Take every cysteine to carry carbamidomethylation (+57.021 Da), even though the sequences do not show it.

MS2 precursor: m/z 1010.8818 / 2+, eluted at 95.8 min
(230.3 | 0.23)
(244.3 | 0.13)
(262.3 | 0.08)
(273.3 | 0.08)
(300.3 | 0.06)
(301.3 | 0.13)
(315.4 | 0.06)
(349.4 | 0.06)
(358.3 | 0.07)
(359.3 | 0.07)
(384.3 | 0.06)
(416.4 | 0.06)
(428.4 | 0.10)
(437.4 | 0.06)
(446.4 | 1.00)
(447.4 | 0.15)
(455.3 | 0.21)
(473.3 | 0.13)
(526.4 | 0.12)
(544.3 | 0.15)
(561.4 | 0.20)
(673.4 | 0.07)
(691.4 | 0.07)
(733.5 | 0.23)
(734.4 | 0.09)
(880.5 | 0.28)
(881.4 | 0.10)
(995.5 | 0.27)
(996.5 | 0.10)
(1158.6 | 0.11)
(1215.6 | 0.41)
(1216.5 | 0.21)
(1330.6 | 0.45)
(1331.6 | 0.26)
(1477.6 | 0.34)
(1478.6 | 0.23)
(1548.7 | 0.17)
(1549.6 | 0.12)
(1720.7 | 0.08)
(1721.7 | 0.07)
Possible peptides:
  GGDAGDAFDGYDFGDDPSDK, 90%
PTMs: none | Chemical formula: C85H113N21O37 | Precursor error: -5.7 ppm | Bond coverage: 15 of 19 | Neutral mass: 2019.749 Da | Termini: one end was not made by the enzyme | Stretches of unproven order: G1-D3, G14-D15, D19-K20
Peak assignments:
(230.3 | 0.23) (b3)
(244.3 | 0.13) (y2-H2O)
(262.3 | 0.08) (y2)
(273.3 | 0.08) (a4)
(300.3 | 0.06) (n/a)
(301.3 | 0.13) (b4)
(315.4 | 0.06) (n/a)
(349.4 | 0.06) (y3)
(358.3 | 0.07) (b5)
(359.3 | 0.07) (n/a)
(384.3 | 0.06) (n/a)
(416.4 | 0.06) (n/a)
(428.4 | 0.10) (y4-H2O)
(437.4 | 0.06) (n/a)
(446.4 | 1.00) (y4)
(447.4 | 0.15) (y4 isotope)
(455.3 | 0.21) (b6-H2O)
(473.3 | 0.13) (b6)
(526.4 | 0.12) (b7-H2O)
(544.3 | 0.15) (b7)
(561.4 | 0.20) (y5)
(673.4 | 0.07) (b8-H2O)
(691.4 | 0.07) (b8)
(733.5 | 0.23) (y7)
(734.4 | 0.09) (y7 isotope)
(880.5 | 0.28) (y8)
(881.4 | 0.10) (y8 isotope)
(995.5 | 0.27) (y9)
(996.5 | 0.10) (y9 isotope)
(1158.6 | 0.11) (y10)
(1215.6 | 0.41) (y11)
(1216.5 | 0.21) (y11 isotope)
(1330.6 | 0.45) (y12)
(1331.6 | 0.26) (y12 isotope)
(1477.6 | 0.34) (y13)
(1478.6 | 0.23) (y13 isotope)
(1548.7 | 0.17) (y14)
(1549.6 | 0.12) (y14 isotope)
(1720.7 | 0.08) (y16)
(1721.7 | 0.07) (y16 isotope)

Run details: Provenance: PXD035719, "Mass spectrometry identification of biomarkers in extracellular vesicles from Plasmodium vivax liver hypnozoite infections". The sample: material: plasma extracellular vesicles. The digest was prepared with trypsin. Peptides were fragmented with HCD and the spectra were recorded on Orbitrap Fusion Lumos. Fragment tolerance: 0.5 m/z.